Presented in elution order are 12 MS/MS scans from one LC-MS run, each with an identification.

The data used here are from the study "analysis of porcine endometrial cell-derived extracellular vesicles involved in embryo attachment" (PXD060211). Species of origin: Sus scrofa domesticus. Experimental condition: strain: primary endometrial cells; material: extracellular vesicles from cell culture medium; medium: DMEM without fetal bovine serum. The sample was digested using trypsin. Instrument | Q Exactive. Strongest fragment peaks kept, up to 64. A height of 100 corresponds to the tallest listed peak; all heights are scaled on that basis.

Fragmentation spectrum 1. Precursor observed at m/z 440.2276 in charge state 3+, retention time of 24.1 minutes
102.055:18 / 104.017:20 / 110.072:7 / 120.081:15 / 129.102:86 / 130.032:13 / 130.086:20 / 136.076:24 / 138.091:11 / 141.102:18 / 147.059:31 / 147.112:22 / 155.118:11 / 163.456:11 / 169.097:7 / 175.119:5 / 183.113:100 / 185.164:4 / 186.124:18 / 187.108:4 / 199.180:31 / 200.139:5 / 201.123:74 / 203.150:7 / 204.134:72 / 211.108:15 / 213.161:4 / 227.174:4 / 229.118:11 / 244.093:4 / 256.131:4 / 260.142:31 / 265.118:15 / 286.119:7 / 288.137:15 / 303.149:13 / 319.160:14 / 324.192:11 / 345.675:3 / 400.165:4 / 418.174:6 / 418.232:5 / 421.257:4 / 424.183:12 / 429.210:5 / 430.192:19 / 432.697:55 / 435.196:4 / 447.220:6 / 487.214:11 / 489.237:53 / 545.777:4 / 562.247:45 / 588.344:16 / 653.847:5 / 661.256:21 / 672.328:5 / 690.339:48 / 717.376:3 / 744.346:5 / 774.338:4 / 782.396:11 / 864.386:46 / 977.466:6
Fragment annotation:
ion	m/z
a1	102.055
y1-H2O	129.102
y1-NH3	130.086
y1	147.112
VI-CO internal	185.164
y2-H2O	186.124
y2-NH3	187.108
IL-CO internal	199.180
a2	201.123
y2	204.134
b2-H2O	211.108
VI internal	213.161
IL internal	227.174
b2	229.118
DQ internal	244.093
LC[+71.0371]-CO internal	260.142
LC[+71.0371] internal	288.137
C[+71.0371]K internal	303.149
y3	319.160
b3-H2O	324.192
y6 2+	345.675
C[+71.0371]KD internal	418.174
y7-NH3 2+	424.183
y4-H2O	429.210
y4-NH3	430.192
y7 2+	432.697
y4	447.220
KDQD internal	487.214
y8 2+	489.237
y9 2+	545.777
y5	562.247
y6-H2O	672.328
y6	690.339
y7	864.386
y8	977.466
Candidate: EVILC[+71.0371]KDQDGK [probable]
Taxon: Sus scrofa

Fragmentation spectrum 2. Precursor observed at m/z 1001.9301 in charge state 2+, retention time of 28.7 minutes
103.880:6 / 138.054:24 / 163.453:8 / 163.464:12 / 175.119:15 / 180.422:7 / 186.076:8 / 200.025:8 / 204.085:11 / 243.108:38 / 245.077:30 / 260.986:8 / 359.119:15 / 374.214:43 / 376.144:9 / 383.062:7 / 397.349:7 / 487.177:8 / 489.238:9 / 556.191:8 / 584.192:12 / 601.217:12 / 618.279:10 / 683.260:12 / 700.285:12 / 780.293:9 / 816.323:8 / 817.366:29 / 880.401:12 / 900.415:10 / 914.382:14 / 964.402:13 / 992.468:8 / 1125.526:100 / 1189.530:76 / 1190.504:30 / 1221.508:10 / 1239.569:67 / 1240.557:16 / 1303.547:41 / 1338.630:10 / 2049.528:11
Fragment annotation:
ion	m/z
y1	175.119
NQ internal	243.108
b2	245.077
b3	359.119
y3	374.214
b4	487.177
y4	489.238
b5-NH3	584.192
b5	601.217
y5	618.279
b6-NH3	683.260
b6	700.285
y7	817.366
y8-CH4SO	900.415
y8	964.402
y10-CH4SO	1125.526
y10	1189.530
y11-CH4SO	1239.569
y11	1303.547
y12-CH4SO	1338.630
Candidate: DENQNVNPQM(+15.99)AQEDAQR [confident]
Monoisotopic mass: 2001.8446 Da; Taxon: Sus scrofa; Residues whose order the peaks leave open: D1-E2, P8-Q9, A11-Q12, A15-Q16

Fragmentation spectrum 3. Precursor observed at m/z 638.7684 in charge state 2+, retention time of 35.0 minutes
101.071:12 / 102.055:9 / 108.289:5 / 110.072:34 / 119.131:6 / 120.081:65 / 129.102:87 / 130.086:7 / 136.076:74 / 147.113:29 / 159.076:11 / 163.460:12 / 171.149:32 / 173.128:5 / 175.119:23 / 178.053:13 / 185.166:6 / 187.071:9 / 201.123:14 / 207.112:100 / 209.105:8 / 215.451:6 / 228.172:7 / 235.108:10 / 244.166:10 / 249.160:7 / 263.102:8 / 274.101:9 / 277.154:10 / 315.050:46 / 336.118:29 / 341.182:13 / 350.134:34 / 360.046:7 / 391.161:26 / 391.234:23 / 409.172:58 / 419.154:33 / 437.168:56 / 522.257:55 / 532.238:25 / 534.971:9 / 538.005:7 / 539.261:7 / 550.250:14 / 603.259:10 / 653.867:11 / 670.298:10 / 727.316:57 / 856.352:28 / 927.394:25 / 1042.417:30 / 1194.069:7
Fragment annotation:
ion	m/z
immonium E	102.055
immonium F	120.081
immonium Y	136.076
y1	175.119
a2	207.112
b2	235.108
b3	350.134
y5	670.298
y6	727.316
y7	856.352
y8	927.394
y9	1042.417
Candidate: SFDAEGTGYC[+71.0371]R [probable]

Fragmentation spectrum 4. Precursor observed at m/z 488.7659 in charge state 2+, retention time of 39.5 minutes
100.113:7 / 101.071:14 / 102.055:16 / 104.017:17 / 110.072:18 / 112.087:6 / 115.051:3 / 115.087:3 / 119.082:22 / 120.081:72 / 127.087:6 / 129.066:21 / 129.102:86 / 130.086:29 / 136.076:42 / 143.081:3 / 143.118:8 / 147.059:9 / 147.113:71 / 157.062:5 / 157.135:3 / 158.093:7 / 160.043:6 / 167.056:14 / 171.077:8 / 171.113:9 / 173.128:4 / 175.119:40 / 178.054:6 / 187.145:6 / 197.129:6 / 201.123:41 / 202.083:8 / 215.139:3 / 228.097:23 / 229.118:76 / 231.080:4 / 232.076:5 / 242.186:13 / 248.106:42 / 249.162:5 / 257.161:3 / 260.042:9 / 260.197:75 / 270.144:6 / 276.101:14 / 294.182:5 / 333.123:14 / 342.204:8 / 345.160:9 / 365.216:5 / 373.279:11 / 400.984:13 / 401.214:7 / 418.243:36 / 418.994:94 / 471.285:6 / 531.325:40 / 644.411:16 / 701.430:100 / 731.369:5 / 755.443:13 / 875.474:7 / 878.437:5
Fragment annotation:
ion	m/z
immonium R-NH3	112.087
y1-NH3	158.093
y1	175.119
a2	248.106
y2-NH3	257.161
b2	276.101
b3	333.123
C[+71.0371]GL internal	345.160
y4-NH3	401.214
y4	418.243
y5	531.325
y6	644.411
y7	701.430
y8	875.474
Candidate: TC[+71.0371]GLIGSVR [probable]

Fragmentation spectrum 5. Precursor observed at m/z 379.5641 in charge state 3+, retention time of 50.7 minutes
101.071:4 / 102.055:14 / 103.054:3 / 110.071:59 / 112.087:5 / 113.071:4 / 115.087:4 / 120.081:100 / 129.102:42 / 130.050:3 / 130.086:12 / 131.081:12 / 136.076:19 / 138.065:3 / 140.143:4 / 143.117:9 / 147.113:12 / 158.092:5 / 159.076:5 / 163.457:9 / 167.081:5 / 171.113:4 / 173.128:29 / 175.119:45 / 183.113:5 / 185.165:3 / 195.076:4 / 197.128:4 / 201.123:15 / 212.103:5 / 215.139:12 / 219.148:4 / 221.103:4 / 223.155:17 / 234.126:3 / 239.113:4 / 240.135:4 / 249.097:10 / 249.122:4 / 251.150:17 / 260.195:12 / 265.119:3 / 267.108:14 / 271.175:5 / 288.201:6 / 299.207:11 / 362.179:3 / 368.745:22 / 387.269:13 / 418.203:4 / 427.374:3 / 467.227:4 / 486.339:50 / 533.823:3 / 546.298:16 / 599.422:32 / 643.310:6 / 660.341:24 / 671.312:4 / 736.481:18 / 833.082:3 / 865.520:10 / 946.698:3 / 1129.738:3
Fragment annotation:
ion	m/z
immonium E	102.055
immonium H	110.071
immonium R-NH3	112.087
a2	131.081
y1-NH3	158.092
b2	159.076
y1	175.119
y2-NH3	271.175
y2	288.201
y6 2+	368.745
y3	387.269
SLEH internal	467.227
y4	486.339
y5	599.422
y6	736.481
y7	865.520
Candidate: ASLEHIVVIR [confident]
Monoisotopic mass: 1135.6713 Da; Residues whose order the peaks leave open: A1-S2

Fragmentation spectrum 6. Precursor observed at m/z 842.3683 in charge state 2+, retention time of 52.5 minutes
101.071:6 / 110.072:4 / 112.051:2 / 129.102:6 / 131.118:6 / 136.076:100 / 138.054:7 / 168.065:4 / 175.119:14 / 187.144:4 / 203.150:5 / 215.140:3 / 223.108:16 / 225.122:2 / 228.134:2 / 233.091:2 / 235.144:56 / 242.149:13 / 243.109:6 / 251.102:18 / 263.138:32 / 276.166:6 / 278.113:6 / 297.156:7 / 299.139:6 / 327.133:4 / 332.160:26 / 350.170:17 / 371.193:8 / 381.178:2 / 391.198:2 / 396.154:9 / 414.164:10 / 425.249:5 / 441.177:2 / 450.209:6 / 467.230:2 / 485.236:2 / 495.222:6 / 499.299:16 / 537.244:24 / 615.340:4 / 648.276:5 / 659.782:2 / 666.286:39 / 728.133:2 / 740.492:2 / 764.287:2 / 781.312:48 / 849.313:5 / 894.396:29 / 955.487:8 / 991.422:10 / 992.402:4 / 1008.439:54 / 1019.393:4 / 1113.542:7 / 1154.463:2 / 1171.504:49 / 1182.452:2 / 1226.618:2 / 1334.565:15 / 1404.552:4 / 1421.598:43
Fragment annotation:
ion	m/z
immonium Y	136.076
y1	175.119
YS-CO internal	223.108
NL internal	228.134
YS-H2O internal	233.091
a2	235.144
YS internal	251.102
b2	263.138
y2	276.166
YN internal	278.113
YY-CO internal	299.139
YY internal	327.133
b3-H2O	332.160
b3	350.170
YNL internal	391.198
YSY-H2O internal	396.154
YSY internal	414.164
YYN internal	441.177
y3	450.209
b4-H2O	495.222
y4	537.244
y5-H2O	648.276
y5	666.286
y6-NH3	764.287
y6	781.312
y7	894.396
y8-NH3	991.422
y8	1008.439
y9	1171.504
y10	1334.565
y11	1421.598
Candidate: VYSYYNLDESC[+71.0371]TR [probable]

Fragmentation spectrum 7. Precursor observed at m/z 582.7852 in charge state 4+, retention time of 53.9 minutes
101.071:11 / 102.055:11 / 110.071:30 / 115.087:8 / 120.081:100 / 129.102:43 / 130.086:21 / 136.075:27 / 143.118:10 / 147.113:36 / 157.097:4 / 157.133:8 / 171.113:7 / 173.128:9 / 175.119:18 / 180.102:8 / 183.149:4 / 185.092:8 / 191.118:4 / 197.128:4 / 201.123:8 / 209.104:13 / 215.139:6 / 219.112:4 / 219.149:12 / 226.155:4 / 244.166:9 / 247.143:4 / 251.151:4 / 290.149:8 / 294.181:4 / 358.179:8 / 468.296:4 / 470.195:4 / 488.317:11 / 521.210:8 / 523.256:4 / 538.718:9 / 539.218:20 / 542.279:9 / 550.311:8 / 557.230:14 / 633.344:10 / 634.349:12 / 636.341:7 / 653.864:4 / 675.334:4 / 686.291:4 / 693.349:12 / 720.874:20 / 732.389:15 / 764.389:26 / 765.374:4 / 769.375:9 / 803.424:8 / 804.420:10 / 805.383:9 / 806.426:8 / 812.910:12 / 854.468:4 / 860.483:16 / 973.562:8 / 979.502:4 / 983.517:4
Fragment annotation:
ion	m/z
immonium E	102.055
immonium H	110.071
immonium F	120.081
PS-CO internal	157.097
LS-CO internal	173.128
y1	175.119
PS internal	185.092
LS internal	201.123
b2	209.104
HL internal	251.151
y6-NH3 2+	358.179
b5	470.195
y4	488.317
b6-H2O	539.218
y15 3+	542.279
b6	557.230
b7-H2O	686.291
y13 2+	720.874
y6	732.389
y14 2+	764.389
y15 2+	812.910
y7	860.483
y8	973.562
Candidate: HASSSSFPSGGSEHLKEDLSLR [confident]
Monoisotopic mass: 2327.1142 Da; Residues whose order the peaks leave open: H1-A2, G10-H14, E17-D18, L19-L21

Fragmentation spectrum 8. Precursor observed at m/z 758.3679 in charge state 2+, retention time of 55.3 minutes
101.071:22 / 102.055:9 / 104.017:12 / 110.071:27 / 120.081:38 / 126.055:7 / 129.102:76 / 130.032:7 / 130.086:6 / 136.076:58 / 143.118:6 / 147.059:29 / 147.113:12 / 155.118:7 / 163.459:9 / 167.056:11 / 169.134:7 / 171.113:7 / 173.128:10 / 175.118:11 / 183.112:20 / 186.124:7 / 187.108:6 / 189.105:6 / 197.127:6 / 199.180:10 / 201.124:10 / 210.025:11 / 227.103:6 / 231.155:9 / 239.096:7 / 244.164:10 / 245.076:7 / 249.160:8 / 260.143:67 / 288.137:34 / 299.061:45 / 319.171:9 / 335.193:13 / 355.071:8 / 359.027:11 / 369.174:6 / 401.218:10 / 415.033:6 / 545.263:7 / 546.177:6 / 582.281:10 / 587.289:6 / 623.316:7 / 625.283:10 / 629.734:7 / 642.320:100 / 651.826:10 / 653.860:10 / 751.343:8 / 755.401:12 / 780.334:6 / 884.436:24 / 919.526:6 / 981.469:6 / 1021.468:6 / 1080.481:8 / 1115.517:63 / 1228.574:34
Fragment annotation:
ion	m/z
immonium E	102.055
a1	147.059
y1	175.118
a2	260.143
b2	288.137
y3	319.171
b3	401.218
y5	545.263
y6-NH3	625.283
y6	642.320
y7	755.401
y8	884.436
y10	1115.517
Candidate: C[+71.0371]LLGC[+71.0371]ELPPEGSR [probable]

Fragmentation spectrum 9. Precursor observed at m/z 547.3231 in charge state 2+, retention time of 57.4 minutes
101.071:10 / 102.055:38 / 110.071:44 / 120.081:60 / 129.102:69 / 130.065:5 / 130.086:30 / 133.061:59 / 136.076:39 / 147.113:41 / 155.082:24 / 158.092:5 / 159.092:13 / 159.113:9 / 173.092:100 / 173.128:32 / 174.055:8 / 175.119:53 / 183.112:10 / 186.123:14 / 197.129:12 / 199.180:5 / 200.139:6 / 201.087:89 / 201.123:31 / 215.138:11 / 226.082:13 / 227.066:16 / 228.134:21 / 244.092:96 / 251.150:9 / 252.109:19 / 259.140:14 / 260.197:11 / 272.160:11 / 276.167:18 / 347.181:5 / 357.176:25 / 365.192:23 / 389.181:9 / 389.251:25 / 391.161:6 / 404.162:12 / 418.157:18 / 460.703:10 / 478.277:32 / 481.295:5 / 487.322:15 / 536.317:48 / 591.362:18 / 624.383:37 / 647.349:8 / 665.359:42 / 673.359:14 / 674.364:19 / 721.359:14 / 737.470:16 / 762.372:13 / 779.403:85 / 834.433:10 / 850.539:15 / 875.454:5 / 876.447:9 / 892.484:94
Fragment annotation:
ion	m/z
immonium Q	101.071
immonium H	110.071
y1-H2O	129.102
y1-NH3	130.086
y1	147.113
b2-H2O	226.082
b2-NH3	227.066
b2	244.092
y2	260.197
b3	357.176
IHN internal	365.192
LIHN internal	478.277
y8-NH3 2+	481.295
y4	487.322
y5	624.383
b6	721.359
y6	737.470
b7	834.433
y7	850.539
Candidate: DQLIHNLLK [confident]
Monoisotopic mass: 1092.6291 Da; Residues whose order the peaks leave open: D1-Q2
Probably co-isolated: AELNEFLTR, charge 2, m/z 546.79; its peaks: y1 175.119, b2 201.087, y2 276.167, y3 389.251, y4 536.317, y5 665.359, y6 779.403, y7 892.484

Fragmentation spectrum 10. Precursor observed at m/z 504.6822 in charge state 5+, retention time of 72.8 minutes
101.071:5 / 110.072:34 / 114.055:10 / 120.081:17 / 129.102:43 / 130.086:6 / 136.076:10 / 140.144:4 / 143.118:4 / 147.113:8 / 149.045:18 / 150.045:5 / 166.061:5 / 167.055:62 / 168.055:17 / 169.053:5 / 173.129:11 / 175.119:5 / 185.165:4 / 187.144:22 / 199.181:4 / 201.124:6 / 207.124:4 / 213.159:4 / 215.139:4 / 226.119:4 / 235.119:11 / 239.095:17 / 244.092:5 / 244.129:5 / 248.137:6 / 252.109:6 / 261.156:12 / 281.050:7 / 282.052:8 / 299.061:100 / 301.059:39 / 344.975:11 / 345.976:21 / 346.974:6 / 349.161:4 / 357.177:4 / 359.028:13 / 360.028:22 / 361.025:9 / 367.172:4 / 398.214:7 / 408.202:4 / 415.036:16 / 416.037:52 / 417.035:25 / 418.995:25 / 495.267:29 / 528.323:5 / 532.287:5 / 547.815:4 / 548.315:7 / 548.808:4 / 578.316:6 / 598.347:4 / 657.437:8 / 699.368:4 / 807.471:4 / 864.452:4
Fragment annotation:
ion	m/z
immonium Q	101.071
immonium H	110.072
b1	114.055
y1-H2O	129.102
y1-NH3	130.086
y1	147.113
y2-NH3	244.129
y4 2+	248.137
y2	261.156
y3	398.214
y4	495.267
y13 3+	532.287
b6	699.368
Candidate: (+42.01)-ATLKDQLIHNLLKEEHVPHNK [probable]
Monoisotopic mass: 2518.3656 Da; Residues whose order the peaks leave open: T2-Q6, H9-V17

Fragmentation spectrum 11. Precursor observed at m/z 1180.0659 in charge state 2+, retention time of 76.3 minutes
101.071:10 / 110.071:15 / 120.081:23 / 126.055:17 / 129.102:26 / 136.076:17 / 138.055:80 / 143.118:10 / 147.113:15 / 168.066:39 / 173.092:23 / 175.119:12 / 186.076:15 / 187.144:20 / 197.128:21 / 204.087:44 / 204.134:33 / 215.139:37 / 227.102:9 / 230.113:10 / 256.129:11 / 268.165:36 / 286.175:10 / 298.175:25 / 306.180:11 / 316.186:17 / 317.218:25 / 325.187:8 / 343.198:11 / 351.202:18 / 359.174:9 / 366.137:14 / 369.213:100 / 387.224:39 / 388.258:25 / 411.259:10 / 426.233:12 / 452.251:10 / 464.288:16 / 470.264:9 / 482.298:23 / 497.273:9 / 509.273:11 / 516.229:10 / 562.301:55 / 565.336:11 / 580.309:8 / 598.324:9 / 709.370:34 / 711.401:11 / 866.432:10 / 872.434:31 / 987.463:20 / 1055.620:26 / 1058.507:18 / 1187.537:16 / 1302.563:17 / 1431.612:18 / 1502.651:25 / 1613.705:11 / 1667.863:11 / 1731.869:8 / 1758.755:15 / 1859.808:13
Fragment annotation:
ion	m/z
immonium Q	101.071
immonium F	120.081
y1-H2O	129.102
immonium Y	136.076
y1	147.113
b2	173.092
TL-CO internal	187.144
TL-H2O internal	197.128
y2	204.134
TL internal	215.139
TGA internal	230.113
b3-H2O	268.165
b3	286.175
TLT-H2O internal	298.175
TLT internal	316.186
y3	317.218
ITGA internal	343.198
C[+71.0371]AL internal	359.174
b4-H2O	369.213
b4	387.224
y4	388.258
b5-H2O	482.298
y5	562.301
y6	709.370
b8-H2O	711.401
y7	872.434
y8	987.463
y9	1058.507
y10	1187.537
y11	1302.563
y12	1431.612
y13	1502.651
y16	1758.755
y17	1859.808
Candidate: ATLTITGAQAEDEADYFC[+71.0371]ALGK [probable]

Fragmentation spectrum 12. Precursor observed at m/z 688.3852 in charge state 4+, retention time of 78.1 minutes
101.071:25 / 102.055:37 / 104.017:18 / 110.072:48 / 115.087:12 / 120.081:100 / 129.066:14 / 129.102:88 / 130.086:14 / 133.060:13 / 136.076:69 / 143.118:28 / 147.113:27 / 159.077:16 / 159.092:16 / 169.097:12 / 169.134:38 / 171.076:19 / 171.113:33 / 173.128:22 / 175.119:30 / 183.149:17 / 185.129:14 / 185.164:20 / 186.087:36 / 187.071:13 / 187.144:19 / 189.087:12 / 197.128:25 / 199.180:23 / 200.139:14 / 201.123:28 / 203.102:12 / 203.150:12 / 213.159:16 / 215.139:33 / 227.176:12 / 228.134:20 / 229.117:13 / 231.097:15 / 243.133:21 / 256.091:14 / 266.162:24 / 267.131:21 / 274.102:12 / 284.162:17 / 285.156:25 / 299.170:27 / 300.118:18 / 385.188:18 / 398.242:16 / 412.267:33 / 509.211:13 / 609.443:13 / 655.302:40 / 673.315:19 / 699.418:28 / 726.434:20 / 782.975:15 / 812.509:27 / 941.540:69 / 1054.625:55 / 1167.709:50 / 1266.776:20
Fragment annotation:
ion	m/z
immonium Q	101.071
immonium E	102.055
immonium H	110.072
y1-H2O	129.102
y1-NH3	130.086
a2	143.118
y1	147.113
b2	171.113
GES-H2O internal	256.091
GES internal	274.102
SPV internal	284.162
GQV internal	285.156
LGQ internal	299.170
y7-NH3 2+	398.242
y3	412.267
b8-H2O	655.302
b8	673.315
y6	699.418
y13 2+	726.434
y14 2+	782.975
y8	941.540
y9	1054.625
y10	1167.709
y11	1266.776
Candidate: IGESAAGSPVSTELGQVLIEISSIHKK [probable]
Monoisotopic mass: 2749.4862 Da; Residues whose order the peaks leave open: I1-G2, E3-S8, P9-E13, G15-Q16, E20-I21, S22-I24, H25-K26